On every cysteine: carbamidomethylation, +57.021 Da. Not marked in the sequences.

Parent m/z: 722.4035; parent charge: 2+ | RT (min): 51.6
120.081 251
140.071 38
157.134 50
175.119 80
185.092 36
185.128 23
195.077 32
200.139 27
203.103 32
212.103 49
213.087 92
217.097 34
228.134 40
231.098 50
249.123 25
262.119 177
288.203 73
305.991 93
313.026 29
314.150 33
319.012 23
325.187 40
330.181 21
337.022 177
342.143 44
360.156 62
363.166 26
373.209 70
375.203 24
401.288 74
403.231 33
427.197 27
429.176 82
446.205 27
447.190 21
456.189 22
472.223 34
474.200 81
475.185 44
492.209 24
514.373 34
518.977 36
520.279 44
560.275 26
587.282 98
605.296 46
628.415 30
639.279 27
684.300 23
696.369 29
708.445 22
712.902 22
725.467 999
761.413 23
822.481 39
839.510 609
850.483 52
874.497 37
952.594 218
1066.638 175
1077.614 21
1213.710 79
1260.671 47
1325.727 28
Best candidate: Q[+0.9840]TFNLNPNLILR
Match confidence: 99%
Mods: deamidation on Q1 | Molecular formula: C65H106N18O19 | Precursor error: +3.0 ppm | Explained intensity: 73% | Protein: Zinc finger protein 621 (ZNF621, Q6ZSS3) | Position in protein: 134-145 | Protein's organism: Homo sapiens | Order taken from the database: Q1-T2
Peak annotations:
| m/z | ion |
|---|---|
| 120.081 | Imm-F |
| 175.119 | y1 |
| 200.139 | int NL-CO |
| 203.103 | a2 |
| 212.103 | int NP |
| 213.087 | b2-H2O |
| 228.134 | int NL |
| 231.098 | b2 |
| 249.123 | int TF |
| 262.119 | int FN |
| 288.203 | y2 |
| 325.187 | int LNP |
| 360.156 | b3-H2O |
| 363.166 | int TFN |
| 375.203 | int FNL |
| 401.288 | y3 |
| 474.200 | b4-H2O |
| 475.185 | b4-NH3 |
| 492.209 | b4 |
| 514.373 | y4 |
| 587.282 | b5-H2O |
| 605.296 | b5 |
| 628.415 | y5 |
| 708.445 | y6-NH3 |
| 725.467 | y6 |
| 822.481 | y7-NH3 |
| 839.510 | y7 |
| 952.594 | y8 |
| 1066.638 | y9 |
| 1213.710 | y10 |

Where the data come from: Sample from Homo sapiens. Digestion was done with trypsin. Precursors were fragmented using HCD.